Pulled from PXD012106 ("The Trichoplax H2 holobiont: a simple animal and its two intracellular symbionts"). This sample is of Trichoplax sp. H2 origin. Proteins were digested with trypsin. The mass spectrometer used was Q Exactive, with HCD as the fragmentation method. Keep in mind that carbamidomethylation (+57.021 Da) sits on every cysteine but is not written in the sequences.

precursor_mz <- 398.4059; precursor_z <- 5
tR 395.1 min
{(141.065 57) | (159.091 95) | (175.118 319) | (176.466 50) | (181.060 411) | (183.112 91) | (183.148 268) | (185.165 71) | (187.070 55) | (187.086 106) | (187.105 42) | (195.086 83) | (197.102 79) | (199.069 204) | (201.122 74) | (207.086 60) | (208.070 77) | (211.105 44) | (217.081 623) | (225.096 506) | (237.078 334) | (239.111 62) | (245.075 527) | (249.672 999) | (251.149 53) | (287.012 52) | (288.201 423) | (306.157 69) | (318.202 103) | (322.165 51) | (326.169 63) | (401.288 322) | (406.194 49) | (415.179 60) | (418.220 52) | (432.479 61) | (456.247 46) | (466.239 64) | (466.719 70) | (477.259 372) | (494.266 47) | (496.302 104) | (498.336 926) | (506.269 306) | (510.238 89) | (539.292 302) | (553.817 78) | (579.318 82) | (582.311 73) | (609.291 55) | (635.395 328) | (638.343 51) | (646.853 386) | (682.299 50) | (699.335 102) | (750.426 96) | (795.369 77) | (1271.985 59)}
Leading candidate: GADEVSHWDKIDHPIIR
Confidence in the match: 0.99
PTMs: none
Theoretical neutral mass: 1986.9912 Da
Error: +1.0 ppm
Matched intensity: 70%
Neutral mass: 1986.993 Da
Stretches of unproven order: G1-D3, K10-I11
Fragment assignments: 249.672 = y4 2+; 498.336 = y4; 217.081 = int DE-CO; 245.075 = int DE; 225.096 = int SH; 288.201 = y2; 646.853 = y10 2+; 477.259 = y11 3+; 635.395 = y5; 401.288 = y3; 175.118 = y1; 506.269 = y12 3+; 539.292 = y13 3+; 496.302 = y8 2+; 318.202 = y5 2+; 750.426 = y6; 159.091 = immonium W; 197.102 = int SH-CO; 553.817 = y9 2+; 582.311 = y14 3+; 207.086 = int SH-H2O; 415.179 = int ADEV; 187.070 = int AD; 638.343 = y10-NH3 2+; 494.266 = int KIDH; 187.105 = int VS